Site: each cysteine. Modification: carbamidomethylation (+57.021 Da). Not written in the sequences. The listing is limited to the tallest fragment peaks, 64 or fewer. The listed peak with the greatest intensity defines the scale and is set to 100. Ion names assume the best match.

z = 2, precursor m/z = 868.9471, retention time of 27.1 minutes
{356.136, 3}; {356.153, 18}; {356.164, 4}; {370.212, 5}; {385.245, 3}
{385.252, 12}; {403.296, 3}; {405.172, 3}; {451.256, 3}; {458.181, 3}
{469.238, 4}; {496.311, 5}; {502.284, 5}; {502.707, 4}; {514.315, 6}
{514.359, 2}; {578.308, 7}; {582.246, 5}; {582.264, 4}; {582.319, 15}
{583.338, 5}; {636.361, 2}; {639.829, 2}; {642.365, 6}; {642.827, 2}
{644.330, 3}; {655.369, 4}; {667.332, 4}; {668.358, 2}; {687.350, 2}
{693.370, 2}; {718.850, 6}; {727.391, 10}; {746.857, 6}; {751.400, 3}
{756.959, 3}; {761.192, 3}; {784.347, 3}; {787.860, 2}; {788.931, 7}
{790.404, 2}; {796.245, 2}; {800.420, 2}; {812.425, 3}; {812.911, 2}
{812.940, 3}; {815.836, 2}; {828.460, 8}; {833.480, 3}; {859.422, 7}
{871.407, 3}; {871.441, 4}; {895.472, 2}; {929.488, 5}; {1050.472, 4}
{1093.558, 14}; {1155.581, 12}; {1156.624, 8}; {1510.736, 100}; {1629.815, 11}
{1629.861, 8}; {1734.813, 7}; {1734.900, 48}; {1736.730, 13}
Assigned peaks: y6 727.391; y8 929.488; y10 1155.581; y13 1510.736; b5 582.319; y13-H2O²⁺ 746.857; b7-H2O 790.404; internal-PEEPE 582.246
Proposed sequence: LLPEEPETTPQQQAR
Match confidence: 90%
Also possible: none
Modifications: none; Molecular formula: C74H121N21O27; Precursor error: +3.2 ppm; Bond coverage: 4 of 14; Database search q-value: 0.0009; Neutral mass: 1735.880 Da; Stretches of unproven order: P3-E5, P6-E7, P10-R15

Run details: Source species: Arabidopsis thaliana. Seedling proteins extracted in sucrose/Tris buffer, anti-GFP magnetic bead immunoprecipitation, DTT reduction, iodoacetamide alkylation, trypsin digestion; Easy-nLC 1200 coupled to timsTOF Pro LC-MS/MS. Experimental condition: material: seedlings; time: 10 days; extract: anti-GFP immunoprecipitation. Enzyme used for proteolysis: trypsin. Peptides were fragmented with CID and the spectra were recorded on timsTOF Pro.